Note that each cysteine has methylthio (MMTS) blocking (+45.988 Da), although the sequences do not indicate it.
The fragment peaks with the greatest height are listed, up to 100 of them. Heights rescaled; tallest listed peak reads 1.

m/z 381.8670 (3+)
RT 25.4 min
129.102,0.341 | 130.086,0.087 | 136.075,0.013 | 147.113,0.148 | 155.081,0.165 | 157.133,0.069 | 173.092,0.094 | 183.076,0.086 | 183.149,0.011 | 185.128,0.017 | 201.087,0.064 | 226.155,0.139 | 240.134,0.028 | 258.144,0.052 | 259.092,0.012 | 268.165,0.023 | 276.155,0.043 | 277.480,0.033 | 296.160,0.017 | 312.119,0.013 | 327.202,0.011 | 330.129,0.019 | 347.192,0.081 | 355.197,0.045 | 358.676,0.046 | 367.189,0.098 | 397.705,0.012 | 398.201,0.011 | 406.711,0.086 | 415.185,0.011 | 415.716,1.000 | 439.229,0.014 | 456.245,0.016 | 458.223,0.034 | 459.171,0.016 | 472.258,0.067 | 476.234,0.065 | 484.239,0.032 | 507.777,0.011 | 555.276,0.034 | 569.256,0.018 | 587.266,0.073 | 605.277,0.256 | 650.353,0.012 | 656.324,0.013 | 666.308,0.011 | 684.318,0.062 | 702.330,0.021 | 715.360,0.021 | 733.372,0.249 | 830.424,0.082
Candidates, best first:
1. EALPKEEAEK [99%]
PTMs: none | Elemental formula: C49H82N12O19 | Theoretical neutral mass: 1142.5819 Da
Assigned peaks: {"y1-H2O": 129.102, "y1-NH3": 130.086, "y1": 147.113, "int. AL-CO": 157.133, "a2": 173.092, "b2-H2O": 183.076, "int. AL": 185.128, "b2": 201.087, "int. PK": 226.155, "y2-H2O": 258.144, "int. EE": 259.092, "y2": 276.155, "y7^3": 277.480, "b3-H2O": 296.160, "int. EEA-H2O": 312.119, "int. EEA": 330.129, "y3": 347.192, "int. PKE": 355.197, "y6-NH3^2": 358.676, "y6^2": 367.189, "y7-H2O^2": 406.711, "y7^2": 415.716, "y4-H2O": 458.223, "int. EEAE": 459.171, "y8^2": 472.258, "y4": 476.234, "int. PKEE": 484.239, "y9^2": 507.777, "int. PKEEA": 555.276, "y5-H2O": 587.266, "y5": 605.277, "b6-H2O": 650.353, "int. PKEEAE": 684.318, "y6-H2O": 715.360, "y6": 733.372, "y7": 830.424}

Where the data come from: The peptides come from proteins digested with trypsin. The method of fragmentation was HCD.